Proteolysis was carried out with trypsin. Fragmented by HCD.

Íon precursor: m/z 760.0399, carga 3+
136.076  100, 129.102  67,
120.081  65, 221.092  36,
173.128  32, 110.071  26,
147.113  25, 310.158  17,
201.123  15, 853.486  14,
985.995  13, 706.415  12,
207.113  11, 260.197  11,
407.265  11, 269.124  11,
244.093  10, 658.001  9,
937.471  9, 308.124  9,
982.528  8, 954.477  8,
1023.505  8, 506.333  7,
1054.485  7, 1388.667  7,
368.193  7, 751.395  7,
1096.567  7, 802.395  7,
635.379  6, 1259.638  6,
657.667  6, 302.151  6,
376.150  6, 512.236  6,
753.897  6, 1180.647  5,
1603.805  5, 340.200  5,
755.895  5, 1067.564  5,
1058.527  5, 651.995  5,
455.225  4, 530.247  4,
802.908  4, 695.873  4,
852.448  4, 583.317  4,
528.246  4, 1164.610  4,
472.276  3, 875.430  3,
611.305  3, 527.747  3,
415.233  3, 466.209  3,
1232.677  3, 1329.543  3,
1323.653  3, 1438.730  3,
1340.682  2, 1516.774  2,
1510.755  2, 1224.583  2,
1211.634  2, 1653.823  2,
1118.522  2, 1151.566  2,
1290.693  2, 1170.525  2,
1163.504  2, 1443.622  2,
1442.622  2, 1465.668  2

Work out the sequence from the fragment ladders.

Precursor: m/z 760.0399; charge: 3+; neutral mass: 2277.098 Da.

y fragments, read from the C-terminus, starting with one water and one proton (19.018):
y1 147.113: +128.095 = K
y2 260.197: +113.084 = L/I
y3 407.265: +147.068 = F
y4 506.333: +99.068 = V
y5 635.379: +129.046 = E
y6 706.415: +71.036 = A
y7 853.486: +147.071 = F
y8 982.528: +129.042 = E
y9 1096.567: +114.039 = N
y10 1259.638: +163.071 = Y
y11 1388.667: +129.029 = E
y12 1516.774: +128.107 = K
y13 1603.805: +87.031 = S
Going from the last y ion to the whole peptide (MH+): 674.30 = a stretch of undetermined residues

For the b series, read from the N-terminus and start from a proton (1.007):
b2 221.092: +220.085 = a gap, perhaps G + Y
b3 308.124: +87.032 = S

The complement of y 1603.805 lies 367.18 from b 308.124: a stretch of undetermined residues

Together the steps give (220.085 Da)S(367.18 Da)SKEYNEFAEVFLK, with each open stretch written as its mass. Mass does not tell L from I, so L stands for either.

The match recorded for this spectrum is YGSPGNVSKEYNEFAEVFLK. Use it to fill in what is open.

220.085 Da is YG, whose residues add up to 220.085.
367.18 Da is PGNV, whose residues add up to 367.186.
Peptide mass: 2277.095 Da (calculated).

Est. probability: 0.99
Assignments:
y1 147.113
y2 260.197
y3 407.265
y4 506.333
y5 635.379
y6 706.415
y7 853.486
y8 982.528
y9 1096.567
y10 1259.638
y11 1388.667
y12 1516.774
y13 1603.805
y13^2+ 802.395
y16^2+ 937.471
y17^2+ 985.995
y17^3+ 657.667
b2 221.092
b3 308.124
y1-H2O 129.102
int(NE) 244.093
int(PGN) 269.124
int(PGNV) 368.193
int(PGNVS) 455.225
int(PGNVSK) 583.317
immonium F 120.081
immonium Y 136.076
y17^3+ isotope 658.001